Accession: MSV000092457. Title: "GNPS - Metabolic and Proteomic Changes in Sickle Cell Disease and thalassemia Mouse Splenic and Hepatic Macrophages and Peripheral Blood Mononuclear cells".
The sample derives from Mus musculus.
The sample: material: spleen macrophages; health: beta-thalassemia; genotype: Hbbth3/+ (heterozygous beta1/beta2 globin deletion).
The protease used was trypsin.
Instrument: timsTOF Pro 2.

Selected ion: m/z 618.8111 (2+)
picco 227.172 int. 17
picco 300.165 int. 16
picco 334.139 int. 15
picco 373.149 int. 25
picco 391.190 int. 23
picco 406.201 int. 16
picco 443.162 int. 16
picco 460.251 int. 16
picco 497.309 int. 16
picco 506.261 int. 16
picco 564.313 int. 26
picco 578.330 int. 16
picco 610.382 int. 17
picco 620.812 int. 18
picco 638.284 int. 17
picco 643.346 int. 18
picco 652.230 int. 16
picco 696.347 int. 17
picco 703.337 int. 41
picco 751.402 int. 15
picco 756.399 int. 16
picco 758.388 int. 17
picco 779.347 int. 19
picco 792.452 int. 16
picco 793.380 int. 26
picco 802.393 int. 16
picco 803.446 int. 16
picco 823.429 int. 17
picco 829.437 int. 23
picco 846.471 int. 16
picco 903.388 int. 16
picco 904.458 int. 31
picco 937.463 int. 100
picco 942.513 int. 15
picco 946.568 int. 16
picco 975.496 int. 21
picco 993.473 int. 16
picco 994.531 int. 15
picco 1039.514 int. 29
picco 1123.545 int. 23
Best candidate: IWDAFLSEGAK - 90%
Molecular formula: C58H85N13O17; Calculated monoisotopic mass: 1235.6186 Da; Precursor mass error: -8.9 ppm
Matched peaks:
picco 227.172 int. 17 = unknown
picco 300.165 int. 16 = b2
picco 334.139 int. 15 = unknown
picco 373.149 int. 25 = unknown
picco 391.190 int. 23 = unknown
picco 406.201 int. 16 = unknown
picco 443.162 int. 16 = unknown
picco 460.251 int. 16 = unknown
picco 497.309 int. 16 = unknown
picco 506.261 int. 16 = unknown
picco 564.313 int. 26 = unknown
picco 578.330 int. 16 = unknown
picco 610.382 int. 17 = unknown
picco 620.812 int. 18 = unknown
picco 638.284 int. 17 = unknown
picco 643.346 int. 18 = unknown
picco 652.230 int. 16 = unknown
picco 696.347 int. 17 = unknown
picco 703.337 int. 41 = unknown
picco 751.402 int. 15 = y7
picco 756.399 int. 16 = unknown
picco 758.388 int. 17 = unknown
picco 779.347 int. 19 = unknown
picco 792.452 int. 16 = unknown
picco 793.380 int. 26 = unknown
picco 802.393 int. 16 = unknown
picco 803.446 int. 16 = unknown
picco 823.429 int. 17 = unknown
picco 829.437 int. 23 = unknown
picco 846.471 int. 16 = unknown
picco 903.388 int. 16 = unknown
picco 904.458 int. 31 = unknown
picco 937.463 int. 100 = y9
picco 942.513 int. 15 = unknown
picco 946.568 int. 16 = unknown
picco 975.496 int. 21 = unknown
picco 993.473 int. 16 = unknown
picco 994.531 int. 15 = unknown
picco 1039.514 int. 29 = unknown
picco 1123.545 int. 23 = y10